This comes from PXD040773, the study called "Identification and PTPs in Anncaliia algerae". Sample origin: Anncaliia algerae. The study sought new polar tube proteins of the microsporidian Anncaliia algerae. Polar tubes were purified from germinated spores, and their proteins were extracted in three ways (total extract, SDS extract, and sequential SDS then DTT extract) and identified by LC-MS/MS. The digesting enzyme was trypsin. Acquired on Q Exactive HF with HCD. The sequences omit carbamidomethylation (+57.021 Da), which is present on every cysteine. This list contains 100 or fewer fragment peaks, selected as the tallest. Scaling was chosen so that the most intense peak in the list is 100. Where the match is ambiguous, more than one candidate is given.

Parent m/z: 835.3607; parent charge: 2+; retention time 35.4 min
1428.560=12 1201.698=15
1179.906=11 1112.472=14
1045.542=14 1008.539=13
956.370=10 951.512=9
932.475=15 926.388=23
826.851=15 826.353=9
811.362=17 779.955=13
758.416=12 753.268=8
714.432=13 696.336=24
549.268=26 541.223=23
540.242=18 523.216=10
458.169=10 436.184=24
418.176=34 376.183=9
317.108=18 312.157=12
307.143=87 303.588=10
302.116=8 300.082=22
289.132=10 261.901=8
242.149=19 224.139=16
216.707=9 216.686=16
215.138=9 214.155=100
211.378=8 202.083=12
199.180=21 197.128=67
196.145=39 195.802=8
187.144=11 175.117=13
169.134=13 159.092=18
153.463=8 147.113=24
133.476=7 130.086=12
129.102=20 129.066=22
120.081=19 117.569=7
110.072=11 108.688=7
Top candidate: QISNDWDDFLECK
Confidence in the match: very high
Runners-up: none
Calculated monoisotopic mass: 1668.7090 Da; Precursor mass error: -1.3 ppm; From protein: Histidine kinase/HSP90-like ATPase domain-containing protein (H312_01324, A0A059F2Q7); Protein positions: 286-298; Taxon: Anncaliia algerae
Assignments: 120.081 = immonium F, 129.102 = y1-H2O, 130.086 = y1-NH3, 147.113 = y1, 159.092 = immonium W, 202.083 = SN internal, 214.155 = a2, 224.139 = b2-H2O, 242.149 = b2, 289.132 = y2-H2O, 307.143 = y2, 312.157 = b3-NH3, 317.108 = SND internal, 376.183 = DFL internal, 418.176 = y3-H2O, 436.184 = y3, 540.242 = b5-H2O, 541.223 = b5-NH3, 549.268 = y4, 696.336 = y5, 811.362 = y6, 826.353 = parent-H2O 2+, 826.851 = parent-NH3 2+, 926.388 = y7, 956.370 = b8-H2O, 1112.472 = y8, 1428.560 = y11